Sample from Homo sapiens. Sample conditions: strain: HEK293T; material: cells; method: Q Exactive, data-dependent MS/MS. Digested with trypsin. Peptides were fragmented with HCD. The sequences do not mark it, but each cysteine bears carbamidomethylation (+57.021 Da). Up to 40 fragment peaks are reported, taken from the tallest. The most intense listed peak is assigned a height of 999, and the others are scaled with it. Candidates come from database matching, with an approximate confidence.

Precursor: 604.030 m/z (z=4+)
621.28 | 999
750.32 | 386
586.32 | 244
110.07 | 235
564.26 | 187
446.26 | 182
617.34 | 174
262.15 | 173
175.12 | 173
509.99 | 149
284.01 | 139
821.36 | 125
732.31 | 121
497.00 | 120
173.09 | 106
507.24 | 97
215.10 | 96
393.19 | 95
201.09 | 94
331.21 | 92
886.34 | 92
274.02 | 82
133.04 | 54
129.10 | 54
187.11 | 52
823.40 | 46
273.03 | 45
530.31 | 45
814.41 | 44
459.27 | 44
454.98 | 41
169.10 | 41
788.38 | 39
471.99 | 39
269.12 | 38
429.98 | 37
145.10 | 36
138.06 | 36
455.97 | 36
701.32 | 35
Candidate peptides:
  ERPSGSSLHTHGSTGTAEGGNMSR 0.90
Modifications: none
Calculated monoisotopic mass: 2412.0836 Da
Matched intensity: 61%
Bond coverage: 10 of 23
Protein's organism: Homo sapiens
Observed mass: 2412.091 Da
Residues the ladder does not order: E1-S7, H9-T16
Peak annotations:
| m/z | ion |
|---|---|
| 175.12 | y1 +R |
| 262.15 | y2 +S |
| 393.19 | y3 +M |
| 507.24 | y4 +N |
| 564.26 | y5 +G |
| 621.28 | y6 +G |
| 750.32 | y7 +E |
| 821.36 | y8 +A |
| 701.32 | b7 |
| 814.41 | b8 +L |
| 732.31 | y7-H2O |
| 269.12 | b2-NH3 |
| 823.40 | b17-H2O(2+) |
| 145.10 | TA-CO internal |
| 173.09 | TA internal |
| 201.09 | AE internal |
| 110.07 | imm. H |